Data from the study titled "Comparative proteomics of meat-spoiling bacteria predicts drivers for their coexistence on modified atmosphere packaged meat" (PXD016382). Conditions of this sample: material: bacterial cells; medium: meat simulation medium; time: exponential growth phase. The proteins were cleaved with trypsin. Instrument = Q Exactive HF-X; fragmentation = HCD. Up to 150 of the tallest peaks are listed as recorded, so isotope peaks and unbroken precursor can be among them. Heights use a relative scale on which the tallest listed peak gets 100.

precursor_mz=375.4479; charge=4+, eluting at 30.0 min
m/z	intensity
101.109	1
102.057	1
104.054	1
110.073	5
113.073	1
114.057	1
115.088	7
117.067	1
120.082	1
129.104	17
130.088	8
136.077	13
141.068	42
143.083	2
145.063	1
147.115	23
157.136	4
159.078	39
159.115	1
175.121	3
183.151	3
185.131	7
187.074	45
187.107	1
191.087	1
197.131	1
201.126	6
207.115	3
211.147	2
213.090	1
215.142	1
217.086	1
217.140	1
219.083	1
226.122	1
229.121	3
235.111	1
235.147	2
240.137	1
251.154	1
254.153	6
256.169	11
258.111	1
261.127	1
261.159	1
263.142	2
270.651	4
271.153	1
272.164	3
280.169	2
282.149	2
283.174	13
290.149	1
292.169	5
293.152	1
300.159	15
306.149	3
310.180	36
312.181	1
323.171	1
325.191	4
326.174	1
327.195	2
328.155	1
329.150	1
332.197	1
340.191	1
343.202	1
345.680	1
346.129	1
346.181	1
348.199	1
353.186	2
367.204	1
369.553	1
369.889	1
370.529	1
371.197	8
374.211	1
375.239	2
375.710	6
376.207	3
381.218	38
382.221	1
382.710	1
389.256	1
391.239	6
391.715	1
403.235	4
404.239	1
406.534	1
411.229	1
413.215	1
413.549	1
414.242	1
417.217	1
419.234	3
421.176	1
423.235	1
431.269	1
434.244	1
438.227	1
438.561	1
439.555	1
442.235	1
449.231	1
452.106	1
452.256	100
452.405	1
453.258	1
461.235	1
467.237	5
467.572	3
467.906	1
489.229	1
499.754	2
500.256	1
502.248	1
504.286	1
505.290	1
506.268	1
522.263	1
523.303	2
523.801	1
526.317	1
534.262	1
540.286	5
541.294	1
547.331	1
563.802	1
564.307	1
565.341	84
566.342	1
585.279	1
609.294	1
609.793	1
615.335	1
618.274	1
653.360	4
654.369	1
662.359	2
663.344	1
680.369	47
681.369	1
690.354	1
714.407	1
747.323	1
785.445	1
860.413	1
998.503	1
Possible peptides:
1) VSGEKTDELHIDR, 90%
Elemental formula: C62H103N19O24; Calculated mass: 1497.7423 Da; Share of listed intensity explained: 6%; Bonds covered: 11 of 12; Measured neutral mass: 1497.762 Da; Stretches of unproven order: G3-E4
Ion assignments: 101.109: immonium K, 102.057: immonium E, 110.073: immonium H, 159.115: a2, 175.121: y1, 187.107: b2, 226.122: b3-H2O, 270.651: y4²⁺, 271.153: y4²⁺ iso1, 290.149: y2, 293.152: b6-NH3²⁺, 327.195: y5²⁺, 382.710: y6-H2O²⁺, 391.715: y6²⁺, 403.235: y3, 404.239: y3 iso1, 438.227: y11³⁺, 438.561: y11³⁺ iso1, 449.231: y7²⁺, 467.237: y12³⁺, 467.572: y12³⁺ iso1, 467.906: y12³⁺ iso2, 499.754: y8²⁺, 500.256: y8²⁺ iso1, 563.802: y9²⁺, 564.307: y9²⁺ iso1, 998.503: y8
Another precursor seems to contribute: ADIAAYK (2+), giving 147.115: y1, 187.074: b2, 300.159: b3, 310.180: y2, 371.197: b4, 381.218: y3, 442.235: b5, 452.256: y4, 565.341: y5, 680.369: y6